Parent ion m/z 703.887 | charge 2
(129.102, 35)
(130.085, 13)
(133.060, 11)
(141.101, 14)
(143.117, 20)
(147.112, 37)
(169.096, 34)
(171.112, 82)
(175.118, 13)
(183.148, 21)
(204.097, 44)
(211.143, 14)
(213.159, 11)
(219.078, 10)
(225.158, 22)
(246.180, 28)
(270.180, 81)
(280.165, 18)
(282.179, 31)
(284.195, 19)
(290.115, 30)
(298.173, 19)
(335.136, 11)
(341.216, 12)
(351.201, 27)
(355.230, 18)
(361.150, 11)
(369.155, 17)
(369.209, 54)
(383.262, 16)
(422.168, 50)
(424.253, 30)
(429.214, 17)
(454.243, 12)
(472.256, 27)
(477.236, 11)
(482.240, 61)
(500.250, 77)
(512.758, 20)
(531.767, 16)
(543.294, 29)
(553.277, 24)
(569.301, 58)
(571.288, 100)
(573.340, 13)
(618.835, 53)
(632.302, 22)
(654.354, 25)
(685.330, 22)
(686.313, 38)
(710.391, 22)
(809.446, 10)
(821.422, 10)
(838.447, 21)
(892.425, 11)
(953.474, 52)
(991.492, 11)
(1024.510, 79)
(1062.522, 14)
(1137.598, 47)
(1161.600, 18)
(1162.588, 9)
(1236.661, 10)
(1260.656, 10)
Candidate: VAVLADQHNNVVK, 99%
Mods: none
Share of listed intensity explained: 46%
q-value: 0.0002
Precursor neutral mass: 1405.759 Da
Order taken from the database: H8-N10
Explained peaks:
171.112	b2+
270.180	b3+
1024.510	y9+
569.301	y10++
618.835	y11++
953.474	y8+
1137.598	y10+
147.112	y1+
129.102	y1-H2O+
246.180	y2+
654.354	y12++
710.391	y6+
838.447	y7+
143.117	a2+
512.758	y9++
284.195	int AVL
1161.600	b11+
355.230	int AVLA
383.262	b4+
531.767	b10++
1062.522	b10+
130.085	y1-NH3+
477.236	y8++
213.159	int VL
1260.656	b12+
821.422	y7-NH3+
1236.661	y11+

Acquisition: The sample was digested using trypsin. Mass spectrometer: Q Exactive. Fragmentation method: HCD.